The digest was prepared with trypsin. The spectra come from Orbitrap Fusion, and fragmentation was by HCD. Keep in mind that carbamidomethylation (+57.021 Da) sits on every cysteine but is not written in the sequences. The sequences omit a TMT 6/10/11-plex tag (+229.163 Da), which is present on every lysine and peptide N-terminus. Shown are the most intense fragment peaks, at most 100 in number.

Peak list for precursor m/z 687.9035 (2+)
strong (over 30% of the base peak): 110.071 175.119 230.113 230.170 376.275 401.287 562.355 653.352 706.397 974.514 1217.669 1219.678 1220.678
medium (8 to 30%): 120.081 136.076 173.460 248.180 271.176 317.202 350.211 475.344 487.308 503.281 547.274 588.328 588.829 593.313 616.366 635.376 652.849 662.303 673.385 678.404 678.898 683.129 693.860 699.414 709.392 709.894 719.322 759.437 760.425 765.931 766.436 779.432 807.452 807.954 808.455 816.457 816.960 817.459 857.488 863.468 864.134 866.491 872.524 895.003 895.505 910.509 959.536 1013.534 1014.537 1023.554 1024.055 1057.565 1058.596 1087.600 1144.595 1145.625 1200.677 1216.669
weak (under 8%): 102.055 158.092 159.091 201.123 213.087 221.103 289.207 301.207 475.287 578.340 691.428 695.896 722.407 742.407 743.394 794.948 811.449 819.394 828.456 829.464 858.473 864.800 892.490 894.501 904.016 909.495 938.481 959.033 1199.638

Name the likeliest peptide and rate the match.
SWIGSVDILR
Match probability: 99%

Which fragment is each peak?
| m/z | ion |
|---|---|
| 158.092 | y1-NH3 |
| 159.091 | imm W |
| 175.119 | y1 |
| 230.170 | cleaved tag |
| 271.176 | y2-NH3 |
| 289.207 | a1 |
| 317.202 | b1 |
| 401.287 | y3 |
| 475.287 | a2 |
| 503.281 | b2 |
| 616.366 | b3 |
| 673.385 | b4 |
| 678.898 | p-H2O²⁺ |
| 742.407 | b5-H2O |
| 759.437 | y7 |
| 760.425 | b5 |
| 872.524 | y8 |
| 974.514 | b7 |
| 1058.596 | y9 |
| 1087.600 | b8 |
| 1200.677 | b9 |

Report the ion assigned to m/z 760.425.
m/z 760.425 is due to b5, that is, the first 5 residues (SWIGS), charge 1+.

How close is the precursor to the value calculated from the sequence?
The m/z should be 687.9008 in theory, so the error is +4.0 ppm.

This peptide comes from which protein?
Protein-glutamine gamma-glutamyltransferase 2 (TGM2, P21980), residues 253 to 262.